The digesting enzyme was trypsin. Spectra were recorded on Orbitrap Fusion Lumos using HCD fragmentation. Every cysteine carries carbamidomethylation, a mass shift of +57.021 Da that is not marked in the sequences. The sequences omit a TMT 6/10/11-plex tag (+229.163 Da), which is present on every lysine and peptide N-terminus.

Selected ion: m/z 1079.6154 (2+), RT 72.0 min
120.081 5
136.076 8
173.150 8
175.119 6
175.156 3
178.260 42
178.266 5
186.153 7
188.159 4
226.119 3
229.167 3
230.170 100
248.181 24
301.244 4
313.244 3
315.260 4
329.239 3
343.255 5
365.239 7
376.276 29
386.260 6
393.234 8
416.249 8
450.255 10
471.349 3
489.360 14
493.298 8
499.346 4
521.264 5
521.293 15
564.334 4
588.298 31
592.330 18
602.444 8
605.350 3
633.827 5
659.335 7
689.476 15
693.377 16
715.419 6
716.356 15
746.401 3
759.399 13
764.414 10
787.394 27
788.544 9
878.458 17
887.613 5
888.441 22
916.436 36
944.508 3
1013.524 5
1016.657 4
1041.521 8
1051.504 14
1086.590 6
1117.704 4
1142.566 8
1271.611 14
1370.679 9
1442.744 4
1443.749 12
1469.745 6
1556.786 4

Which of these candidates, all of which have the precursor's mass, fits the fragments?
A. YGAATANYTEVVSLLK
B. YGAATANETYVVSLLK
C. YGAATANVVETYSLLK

Option: A; peptide: YGAATANYTEVVSLLK. Matched b and y fragment ions: 21 for A, 17 for B and 13 for C.

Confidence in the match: high
Peak identities: 230.17 intact tag, 376.28 y1, 592.33 b4, 878.46 b7, 693.38 b5, 521.29 b3, 689.48 y4, 489.36 y2, 1271.61 b10, 450.26 b2, 764.41 b6, 1370.68 b11, 788.54 y5, 1041.52 b8, 393.23 b1, 493.30 a3, 1142.57 b9, 602.44 y3, 136.08 imm(Y), 365.24 a1, 1469.75 b12, 887.61 y6, 1013.52 a8, 1556.79 b13, 1016.66 y7, 564.33 a4, 1117.70 y8, 471.35 y2-H2O, 746.40 b6-H2O